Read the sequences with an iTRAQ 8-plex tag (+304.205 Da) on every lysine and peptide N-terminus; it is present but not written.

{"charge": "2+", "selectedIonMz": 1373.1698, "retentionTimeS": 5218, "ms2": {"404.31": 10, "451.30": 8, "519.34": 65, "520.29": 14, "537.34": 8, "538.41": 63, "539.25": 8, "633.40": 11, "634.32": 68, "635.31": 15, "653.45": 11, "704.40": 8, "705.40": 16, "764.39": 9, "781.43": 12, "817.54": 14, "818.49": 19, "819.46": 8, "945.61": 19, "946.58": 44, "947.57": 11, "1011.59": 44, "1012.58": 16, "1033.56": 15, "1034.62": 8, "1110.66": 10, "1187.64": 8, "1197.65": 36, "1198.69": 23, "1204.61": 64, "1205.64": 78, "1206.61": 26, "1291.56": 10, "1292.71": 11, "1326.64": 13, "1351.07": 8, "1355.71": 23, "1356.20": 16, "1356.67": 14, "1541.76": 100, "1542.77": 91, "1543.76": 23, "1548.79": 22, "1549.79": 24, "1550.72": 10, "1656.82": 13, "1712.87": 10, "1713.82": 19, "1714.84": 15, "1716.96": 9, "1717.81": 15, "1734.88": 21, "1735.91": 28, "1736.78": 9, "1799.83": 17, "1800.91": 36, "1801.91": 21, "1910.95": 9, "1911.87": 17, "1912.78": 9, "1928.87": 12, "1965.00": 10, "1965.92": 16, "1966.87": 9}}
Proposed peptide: VDNALQSGN(+0.98)SQESVTEQDSK (probable, 90%); else VDNALQ(+0.98)SGNSQESVTEQDSK (outside chance, 5%)
The peaks do not settle the modification site.
Modified residues: deamidation on N9
Chemical formula: C98[13C]14H185N31[15N]2O46
Calculated monoisotopic mass: 2744.3562 Da
Error: -11.3 ppm
Share of listed intensity explained: 64%
Cleavages seen: 18 of 19
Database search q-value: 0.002
Observed mass: 2744.325 Da
Fragment assignments (top candidate):
y11	1541.76
y11 iso1	1542.77
b2	519.34
b9	1204.61
y2	538.41
y6	1011.59
y14	1800.91
y8	1197.65
b12 iso1	1549.79
y8 iso1	1198.69
b12	1548.79
y14 iso1	1801.91
b14	1734.88
y13	1713.82
b6	945.61
y15-NH3	1911.87
y6 iso1	1012.58
y13 iso1	1714.84
b14-NH3	1717.81
b5	817.54
b2 iso1	520.29
y9	1326.64
y12	1656.82
y4	781.43
y15	1928.87
y3	653.45
b3	633.40
b10	1291.56
b16	1965.00
b1	404.31
y7	1110.66
y4-NH3	764.39
y15-H2O	1910.95
b14-H2O	1716.96
y15-NH3 iso1	1912.78
b9-NH3	1187.64
b4	704.40
y1	451.30
y2 iso1	539.25

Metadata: This sample is of Mus musculus origin. Experimental condition: material: brain; treatment: in vivo formaldehyde crosslinking (transcardiac perfusion); extract: anti-PrP immunoprecipitation eluate (HuM-D18 Fab), tryptic peptides. Proteolytic enzyme: trypsin. Instrument and fragmentation method: Orbitrap Fusion, CID. Low-resolution MS/MS; allow 0.5 m/z on fragment masses.